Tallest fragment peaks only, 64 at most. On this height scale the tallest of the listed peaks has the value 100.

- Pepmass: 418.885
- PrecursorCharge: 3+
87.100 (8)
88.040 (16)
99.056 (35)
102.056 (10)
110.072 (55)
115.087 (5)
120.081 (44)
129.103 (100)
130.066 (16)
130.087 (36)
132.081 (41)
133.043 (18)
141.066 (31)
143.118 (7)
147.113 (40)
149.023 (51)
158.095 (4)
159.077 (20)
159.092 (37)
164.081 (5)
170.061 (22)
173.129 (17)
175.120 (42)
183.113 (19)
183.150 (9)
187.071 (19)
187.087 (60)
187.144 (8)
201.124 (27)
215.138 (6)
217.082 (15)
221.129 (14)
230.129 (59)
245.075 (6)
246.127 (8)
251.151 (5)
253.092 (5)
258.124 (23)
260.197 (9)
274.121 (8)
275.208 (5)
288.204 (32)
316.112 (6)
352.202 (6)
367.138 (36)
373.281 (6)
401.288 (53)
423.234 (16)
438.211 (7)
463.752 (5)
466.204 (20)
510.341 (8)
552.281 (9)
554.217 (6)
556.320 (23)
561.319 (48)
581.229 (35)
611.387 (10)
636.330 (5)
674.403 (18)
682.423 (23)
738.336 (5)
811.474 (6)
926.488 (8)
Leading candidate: AWADEATHIIK
Assignment confidence: confident
Other candidates: nothing close
Modifications: none; Formula: C57H87N15O17; Calculated monoisotopic mass: 1253.6404 Da; Explained intensity: 35%; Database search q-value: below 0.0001; Measured neutral mass: 1253.633 Da; Residues whose order the peaks leave open: A1-W2
Ion assignments: 147.113 (y_1) | 260.197 (y_2) | 373.281 (y_3) | 187.144 (y_3^2+) | 510.341 (y_4) | 611.387 (y_5) | 682.423 (y_6) | 811.474 (y_7) | 926.488 (y_8) | 463.752 (y_8^2+) | 258.124 (b_2) | 129.103 (y_1-18) | 130.087 (y_1-17) | 230.129 (a_2) | 316.112 (int ADE) | 423.234 (int ATHI) | 88.040 (immonium D) | 102.056 (immonium E) | 110.072 (immonium H) | 159.092 (immonium W)

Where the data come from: The sample originates from Verticillium dahliae JR2. Conditions of this sample: strain: JR2; material: mycelium; medium: potato dextrose medium; time: 72 h growth; extract: GFP-Trap affinity pull-down. The protein sample was treated with trypsin for digestion. The spectra were recorded on Q Exactive HF. Multiply charged fragments may be listed at their singly charged m/z, since the data were charge-deconvoluted.